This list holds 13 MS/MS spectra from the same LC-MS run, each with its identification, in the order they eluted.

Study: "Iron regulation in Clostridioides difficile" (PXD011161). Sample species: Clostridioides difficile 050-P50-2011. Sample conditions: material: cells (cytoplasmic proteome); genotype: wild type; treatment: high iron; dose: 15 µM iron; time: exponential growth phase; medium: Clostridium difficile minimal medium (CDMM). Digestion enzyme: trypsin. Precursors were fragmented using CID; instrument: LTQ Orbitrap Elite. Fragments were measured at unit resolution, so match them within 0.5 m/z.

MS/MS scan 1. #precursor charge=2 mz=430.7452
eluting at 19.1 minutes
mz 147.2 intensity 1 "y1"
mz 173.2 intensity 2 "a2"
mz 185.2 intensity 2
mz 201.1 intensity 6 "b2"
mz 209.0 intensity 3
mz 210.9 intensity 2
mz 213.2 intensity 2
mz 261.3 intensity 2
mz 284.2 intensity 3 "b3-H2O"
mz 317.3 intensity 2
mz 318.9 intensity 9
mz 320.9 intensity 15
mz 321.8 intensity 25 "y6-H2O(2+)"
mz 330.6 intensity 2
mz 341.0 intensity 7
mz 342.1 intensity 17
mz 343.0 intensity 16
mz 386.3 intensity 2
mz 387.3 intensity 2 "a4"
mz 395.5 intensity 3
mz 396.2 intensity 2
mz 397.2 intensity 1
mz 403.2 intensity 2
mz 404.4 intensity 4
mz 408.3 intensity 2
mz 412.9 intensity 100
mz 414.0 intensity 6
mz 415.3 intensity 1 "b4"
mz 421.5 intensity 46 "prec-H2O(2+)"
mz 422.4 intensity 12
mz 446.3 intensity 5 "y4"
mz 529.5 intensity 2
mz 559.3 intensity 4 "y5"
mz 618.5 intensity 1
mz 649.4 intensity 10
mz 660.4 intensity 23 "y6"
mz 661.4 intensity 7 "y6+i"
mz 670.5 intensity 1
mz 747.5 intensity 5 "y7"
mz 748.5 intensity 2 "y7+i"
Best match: LSTLNANK
Confidence in the match: very high
Could also be: nothing close

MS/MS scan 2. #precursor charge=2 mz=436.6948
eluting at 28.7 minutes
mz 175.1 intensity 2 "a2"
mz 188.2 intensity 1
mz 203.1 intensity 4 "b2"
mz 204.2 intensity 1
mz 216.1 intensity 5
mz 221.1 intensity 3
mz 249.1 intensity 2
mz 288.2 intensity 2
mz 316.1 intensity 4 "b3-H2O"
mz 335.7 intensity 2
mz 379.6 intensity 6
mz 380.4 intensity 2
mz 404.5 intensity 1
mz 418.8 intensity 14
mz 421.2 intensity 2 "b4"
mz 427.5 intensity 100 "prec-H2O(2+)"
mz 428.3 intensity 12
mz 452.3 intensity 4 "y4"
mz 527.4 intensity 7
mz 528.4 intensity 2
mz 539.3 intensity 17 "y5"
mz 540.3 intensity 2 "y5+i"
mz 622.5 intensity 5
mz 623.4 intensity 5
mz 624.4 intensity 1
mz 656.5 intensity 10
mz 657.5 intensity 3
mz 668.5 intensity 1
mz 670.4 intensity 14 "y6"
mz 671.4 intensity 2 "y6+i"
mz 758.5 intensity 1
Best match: DSMSGTFK
Confidence in the match: very high
Could also be: nothing close

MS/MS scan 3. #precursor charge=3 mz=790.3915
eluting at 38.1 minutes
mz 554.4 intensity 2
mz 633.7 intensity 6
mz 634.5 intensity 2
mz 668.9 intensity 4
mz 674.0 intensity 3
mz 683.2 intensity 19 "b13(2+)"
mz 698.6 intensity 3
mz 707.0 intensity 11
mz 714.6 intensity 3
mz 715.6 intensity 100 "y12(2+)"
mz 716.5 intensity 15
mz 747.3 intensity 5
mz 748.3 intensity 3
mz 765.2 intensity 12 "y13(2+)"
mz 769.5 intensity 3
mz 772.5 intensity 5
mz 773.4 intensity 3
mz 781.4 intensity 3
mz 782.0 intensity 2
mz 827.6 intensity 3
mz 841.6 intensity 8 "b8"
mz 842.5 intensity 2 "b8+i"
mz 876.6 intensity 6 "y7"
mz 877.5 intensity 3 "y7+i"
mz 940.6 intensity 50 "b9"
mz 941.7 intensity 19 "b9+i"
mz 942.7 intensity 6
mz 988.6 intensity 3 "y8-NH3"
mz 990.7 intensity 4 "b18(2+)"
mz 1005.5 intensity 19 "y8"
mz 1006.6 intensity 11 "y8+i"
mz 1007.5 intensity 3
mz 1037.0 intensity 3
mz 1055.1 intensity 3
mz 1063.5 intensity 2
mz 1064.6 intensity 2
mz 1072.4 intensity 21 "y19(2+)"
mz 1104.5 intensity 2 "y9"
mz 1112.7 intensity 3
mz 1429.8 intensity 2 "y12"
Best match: ILASNKDVVPNNVEENNEQDK
Confidence in the match: very high
Could also be: nothing close

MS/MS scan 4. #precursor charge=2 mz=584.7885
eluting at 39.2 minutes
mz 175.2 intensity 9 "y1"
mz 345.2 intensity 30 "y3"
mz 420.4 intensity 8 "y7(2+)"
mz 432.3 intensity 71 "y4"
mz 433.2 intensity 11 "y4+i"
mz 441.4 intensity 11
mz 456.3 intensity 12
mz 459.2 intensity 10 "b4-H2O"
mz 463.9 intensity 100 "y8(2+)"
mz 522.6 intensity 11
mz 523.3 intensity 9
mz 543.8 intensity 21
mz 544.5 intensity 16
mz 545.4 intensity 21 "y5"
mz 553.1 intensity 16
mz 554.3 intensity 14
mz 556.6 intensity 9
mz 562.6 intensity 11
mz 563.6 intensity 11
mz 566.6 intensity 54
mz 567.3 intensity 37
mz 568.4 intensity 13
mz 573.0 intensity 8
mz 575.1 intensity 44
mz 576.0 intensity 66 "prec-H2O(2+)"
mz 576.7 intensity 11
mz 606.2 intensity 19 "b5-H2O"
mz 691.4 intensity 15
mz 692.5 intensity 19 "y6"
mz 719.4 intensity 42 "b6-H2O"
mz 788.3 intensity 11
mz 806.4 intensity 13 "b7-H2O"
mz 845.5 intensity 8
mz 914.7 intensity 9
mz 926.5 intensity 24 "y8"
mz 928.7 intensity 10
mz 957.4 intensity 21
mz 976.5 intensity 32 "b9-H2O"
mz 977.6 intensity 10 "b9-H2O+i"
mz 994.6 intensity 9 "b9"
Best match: EISM[+15.9949]M[+15.9949]ISGIR
Confidence in the match: very high
Could also be: nothing close

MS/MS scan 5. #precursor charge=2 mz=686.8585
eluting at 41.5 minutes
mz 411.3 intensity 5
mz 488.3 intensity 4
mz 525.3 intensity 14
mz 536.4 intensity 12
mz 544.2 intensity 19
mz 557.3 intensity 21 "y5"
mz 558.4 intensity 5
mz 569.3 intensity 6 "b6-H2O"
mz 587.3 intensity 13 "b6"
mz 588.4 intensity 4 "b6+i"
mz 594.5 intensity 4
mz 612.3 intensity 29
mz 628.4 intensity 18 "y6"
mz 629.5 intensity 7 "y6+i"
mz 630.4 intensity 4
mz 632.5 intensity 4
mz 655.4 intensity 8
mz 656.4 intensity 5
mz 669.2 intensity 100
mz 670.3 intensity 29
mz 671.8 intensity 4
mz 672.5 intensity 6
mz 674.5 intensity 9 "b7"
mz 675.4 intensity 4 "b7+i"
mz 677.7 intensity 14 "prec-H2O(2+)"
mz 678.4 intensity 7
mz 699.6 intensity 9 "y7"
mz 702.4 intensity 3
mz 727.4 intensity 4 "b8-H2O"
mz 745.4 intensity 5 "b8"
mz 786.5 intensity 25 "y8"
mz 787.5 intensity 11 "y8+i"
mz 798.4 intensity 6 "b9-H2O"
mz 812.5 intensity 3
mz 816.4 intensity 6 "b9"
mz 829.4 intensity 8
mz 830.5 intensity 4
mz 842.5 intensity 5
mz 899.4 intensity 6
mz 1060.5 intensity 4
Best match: GEADTISAAPVSVR
Confidence in the match: high
Could also be: nothing close

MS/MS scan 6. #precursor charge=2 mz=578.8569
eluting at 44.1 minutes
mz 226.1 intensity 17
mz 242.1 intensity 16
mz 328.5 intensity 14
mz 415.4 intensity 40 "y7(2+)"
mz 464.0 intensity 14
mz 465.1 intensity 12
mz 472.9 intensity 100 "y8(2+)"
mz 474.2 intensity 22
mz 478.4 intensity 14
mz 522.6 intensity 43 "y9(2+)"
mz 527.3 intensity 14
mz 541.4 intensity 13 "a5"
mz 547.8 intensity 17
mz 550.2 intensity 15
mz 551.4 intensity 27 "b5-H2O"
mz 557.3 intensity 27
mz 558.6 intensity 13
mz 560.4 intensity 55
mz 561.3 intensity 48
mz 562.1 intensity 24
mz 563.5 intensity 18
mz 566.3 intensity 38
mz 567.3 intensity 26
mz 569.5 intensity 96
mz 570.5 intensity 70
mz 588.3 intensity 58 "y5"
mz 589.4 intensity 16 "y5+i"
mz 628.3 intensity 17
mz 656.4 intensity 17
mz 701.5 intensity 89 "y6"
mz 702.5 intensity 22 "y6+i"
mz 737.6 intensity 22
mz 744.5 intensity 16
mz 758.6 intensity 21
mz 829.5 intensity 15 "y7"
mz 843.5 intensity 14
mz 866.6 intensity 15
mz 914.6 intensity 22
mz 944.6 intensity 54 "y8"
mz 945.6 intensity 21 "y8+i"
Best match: LVDKLNLVSR
Confidence in the match: very high
Could also be: nothing close

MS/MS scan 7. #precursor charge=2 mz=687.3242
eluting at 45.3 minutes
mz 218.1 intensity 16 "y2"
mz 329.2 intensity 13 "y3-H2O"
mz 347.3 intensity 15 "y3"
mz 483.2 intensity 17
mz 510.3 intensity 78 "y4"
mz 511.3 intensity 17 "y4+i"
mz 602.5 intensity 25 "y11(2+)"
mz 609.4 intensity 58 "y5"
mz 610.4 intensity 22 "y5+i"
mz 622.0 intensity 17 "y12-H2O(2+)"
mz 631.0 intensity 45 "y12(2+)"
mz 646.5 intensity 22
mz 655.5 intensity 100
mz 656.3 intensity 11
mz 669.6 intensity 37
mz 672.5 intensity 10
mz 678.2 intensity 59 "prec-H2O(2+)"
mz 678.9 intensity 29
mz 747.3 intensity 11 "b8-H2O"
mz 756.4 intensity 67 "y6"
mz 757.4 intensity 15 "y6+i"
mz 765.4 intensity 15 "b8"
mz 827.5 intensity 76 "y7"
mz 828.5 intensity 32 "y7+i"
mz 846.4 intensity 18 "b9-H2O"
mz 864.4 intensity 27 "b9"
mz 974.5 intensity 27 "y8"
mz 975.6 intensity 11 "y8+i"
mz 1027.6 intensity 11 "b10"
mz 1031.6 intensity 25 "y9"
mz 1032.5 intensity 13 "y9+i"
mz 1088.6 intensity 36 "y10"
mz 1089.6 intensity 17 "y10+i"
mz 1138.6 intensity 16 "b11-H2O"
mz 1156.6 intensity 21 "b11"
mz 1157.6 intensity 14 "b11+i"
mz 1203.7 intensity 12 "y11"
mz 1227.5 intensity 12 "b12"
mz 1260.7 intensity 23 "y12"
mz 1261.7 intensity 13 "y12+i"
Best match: IGDGGM[+15.9949]AFVYEAK
Confidence in the match: very high
Could also be: nothing close

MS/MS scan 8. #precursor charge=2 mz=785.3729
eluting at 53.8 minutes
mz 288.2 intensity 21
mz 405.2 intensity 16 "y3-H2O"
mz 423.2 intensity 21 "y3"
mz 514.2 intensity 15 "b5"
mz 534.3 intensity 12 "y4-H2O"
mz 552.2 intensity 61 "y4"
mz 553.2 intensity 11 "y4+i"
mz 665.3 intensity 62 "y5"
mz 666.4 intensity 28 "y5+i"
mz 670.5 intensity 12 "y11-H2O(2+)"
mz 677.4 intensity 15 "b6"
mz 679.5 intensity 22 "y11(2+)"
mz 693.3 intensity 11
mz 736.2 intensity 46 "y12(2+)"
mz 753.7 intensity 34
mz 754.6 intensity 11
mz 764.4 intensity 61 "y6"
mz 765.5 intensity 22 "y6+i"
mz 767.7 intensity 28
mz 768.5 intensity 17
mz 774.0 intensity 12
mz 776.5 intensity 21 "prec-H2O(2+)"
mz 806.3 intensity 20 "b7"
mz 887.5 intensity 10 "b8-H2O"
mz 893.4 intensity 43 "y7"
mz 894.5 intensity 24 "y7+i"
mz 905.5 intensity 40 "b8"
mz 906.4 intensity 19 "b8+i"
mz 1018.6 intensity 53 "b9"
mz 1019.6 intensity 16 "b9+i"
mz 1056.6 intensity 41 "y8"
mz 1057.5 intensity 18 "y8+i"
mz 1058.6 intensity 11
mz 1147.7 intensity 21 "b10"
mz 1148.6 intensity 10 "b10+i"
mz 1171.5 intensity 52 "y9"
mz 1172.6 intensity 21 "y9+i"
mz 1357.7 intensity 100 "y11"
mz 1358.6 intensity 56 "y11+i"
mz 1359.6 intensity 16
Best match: VLGEDYEVLEEM[+15.9949]K
Confidence in the match: very high
Could also be: nothing close

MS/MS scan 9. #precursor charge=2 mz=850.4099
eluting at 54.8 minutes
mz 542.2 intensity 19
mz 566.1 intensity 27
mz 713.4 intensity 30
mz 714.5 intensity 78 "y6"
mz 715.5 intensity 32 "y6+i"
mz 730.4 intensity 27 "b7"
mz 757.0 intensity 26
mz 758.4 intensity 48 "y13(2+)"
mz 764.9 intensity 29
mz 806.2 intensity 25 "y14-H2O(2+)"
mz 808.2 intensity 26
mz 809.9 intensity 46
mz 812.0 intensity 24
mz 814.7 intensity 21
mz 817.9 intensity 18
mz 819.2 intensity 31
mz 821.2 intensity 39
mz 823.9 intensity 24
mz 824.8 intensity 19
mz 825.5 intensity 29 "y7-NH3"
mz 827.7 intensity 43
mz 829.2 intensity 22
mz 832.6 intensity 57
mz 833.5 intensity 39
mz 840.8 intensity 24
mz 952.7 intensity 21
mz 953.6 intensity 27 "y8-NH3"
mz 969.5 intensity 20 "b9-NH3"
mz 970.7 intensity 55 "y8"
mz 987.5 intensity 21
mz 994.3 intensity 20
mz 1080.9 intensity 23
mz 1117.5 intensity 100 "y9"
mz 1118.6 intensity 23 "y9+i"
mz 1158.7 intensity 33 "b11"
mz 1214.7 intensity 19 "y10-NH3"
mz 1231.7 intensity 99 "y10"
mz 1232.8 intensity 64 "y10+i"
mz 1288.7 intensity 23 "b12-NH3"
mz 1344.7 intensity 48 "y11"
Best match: ANVALNFQQGDFTM[+15.9949]K
Confidence in the match: very high
Could also be: nothing close

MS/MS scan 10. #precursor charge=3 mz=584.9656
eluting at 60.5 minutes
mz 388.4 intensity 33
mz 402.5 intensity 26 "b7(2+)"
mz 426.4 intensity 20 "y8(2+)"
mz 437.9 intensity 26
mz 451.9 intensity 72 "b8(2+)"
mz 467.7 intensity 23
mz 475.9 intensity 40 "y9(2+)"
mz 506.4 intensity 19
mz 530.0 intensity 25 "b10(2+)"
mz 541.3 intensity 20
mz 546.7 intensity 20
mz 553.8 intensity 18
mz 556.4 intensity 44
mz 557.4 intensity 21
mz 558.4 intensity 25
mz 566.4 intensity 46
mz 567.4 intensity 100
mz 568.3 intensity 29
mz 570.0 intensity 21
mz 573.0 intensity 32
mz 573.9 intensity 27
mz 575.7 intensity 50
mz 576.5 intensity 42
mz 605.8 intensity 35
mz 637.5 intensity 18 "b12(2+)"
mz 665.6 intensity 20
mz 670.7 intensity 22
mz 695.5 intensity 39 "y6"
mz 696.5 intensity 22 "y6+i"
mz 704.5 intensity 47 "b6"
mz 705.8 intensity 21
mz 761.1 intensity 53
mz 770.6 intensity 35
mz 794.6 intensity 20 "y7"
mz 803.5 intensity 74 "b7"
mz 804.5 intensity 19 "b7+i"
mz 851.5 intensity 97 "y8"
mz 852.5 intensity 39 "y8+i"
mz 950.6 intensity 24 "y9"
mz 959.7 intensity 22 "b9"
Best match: TLLDNM[+15.9949]VVGVNTGFEK
Confidence in the match: high
Could also be: nothing close

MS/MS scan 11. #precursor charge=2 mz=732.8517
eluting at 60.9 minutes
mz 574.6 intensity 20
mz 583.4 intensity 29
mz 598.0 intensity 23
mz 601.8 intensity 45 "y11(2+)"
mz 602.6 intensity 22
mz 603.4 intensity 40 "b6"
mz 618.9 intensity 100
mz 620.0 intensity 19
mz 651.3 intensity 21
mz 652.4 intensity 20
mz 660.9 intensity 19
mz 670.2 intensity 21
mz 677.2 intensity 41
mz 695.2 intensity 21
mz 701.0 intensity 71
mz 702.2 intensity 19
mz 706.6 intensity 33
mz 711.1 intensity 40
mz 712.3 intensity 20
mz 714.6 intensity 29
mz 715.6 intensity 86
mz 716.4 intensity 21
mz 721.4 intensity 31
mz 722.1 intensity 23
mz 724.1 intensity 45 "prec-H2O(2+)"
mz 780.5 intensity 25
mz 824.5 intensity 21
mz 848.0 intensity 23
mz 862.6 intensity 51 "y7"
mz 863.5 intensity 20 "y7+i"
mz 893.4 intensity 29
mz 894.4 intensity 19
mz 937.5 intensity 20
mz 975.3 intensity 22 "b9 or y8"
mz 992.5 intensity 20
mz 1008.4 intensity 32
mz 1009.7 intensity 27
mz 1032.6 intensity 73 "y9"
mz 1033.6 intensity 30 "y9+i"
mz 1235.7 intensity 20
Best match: DFGIGINEEDISR
Confidence in the match: high
Could also be: nothing close

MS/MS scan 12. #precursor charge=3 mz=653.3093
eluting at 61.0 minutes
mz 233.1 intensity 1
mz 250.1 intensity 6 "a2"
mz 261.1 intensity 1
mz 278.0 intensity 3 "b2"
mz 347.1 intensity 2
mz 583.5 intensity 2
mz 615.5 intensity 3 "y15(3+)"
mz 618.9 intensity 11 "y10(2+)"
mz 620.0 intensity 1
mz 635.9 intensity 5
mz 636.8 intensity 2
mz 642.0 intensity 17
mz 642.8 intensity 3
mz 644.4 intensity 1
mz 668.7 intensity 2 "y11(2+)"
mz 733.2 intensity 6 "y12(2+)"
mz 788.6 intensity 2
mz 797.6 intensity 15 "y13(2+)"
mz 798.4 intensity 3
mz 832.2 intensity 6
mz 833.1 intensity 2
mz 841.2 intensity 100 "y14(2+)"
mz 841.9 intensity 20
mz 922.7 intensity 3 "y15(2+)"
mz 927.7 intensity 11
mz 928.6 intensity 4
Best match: NYSEEVAFEIDQETKR
Confidence in the match: high
Could also be: nothing close

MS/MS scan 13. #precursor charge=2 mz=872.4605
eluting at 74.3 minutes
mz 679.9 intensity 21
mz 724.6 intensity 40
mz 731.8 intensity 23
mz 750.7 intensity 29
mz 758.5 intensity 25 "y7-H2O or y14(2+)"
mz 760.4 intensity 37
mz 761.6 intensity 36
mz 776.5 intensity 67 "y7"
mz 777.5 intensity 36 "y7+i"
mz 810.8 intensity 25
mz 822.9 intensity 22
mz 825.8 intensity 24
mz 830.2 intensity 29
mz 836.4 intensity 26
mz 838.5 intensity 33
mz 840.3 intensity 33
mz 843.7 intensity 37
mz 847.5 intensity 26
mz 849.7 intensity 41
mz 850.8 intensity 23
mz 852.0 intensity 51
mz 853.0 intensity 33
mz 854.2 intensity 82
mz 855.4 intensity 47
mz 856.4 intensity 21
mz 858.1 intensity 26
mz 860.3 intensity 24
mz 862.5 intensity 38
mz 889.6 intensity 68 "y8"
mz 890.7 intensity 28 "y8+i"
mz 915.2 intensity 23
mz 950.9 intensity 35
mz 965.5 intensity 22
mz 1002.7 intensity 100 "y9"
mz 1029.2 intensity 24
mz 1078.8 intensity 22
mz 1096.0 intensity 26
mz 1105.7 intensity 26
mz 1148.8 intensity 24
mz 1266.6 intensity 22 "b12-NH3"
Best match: LDDNGNIILDSINISK
Confidence in the match: high
Could also be: nothing close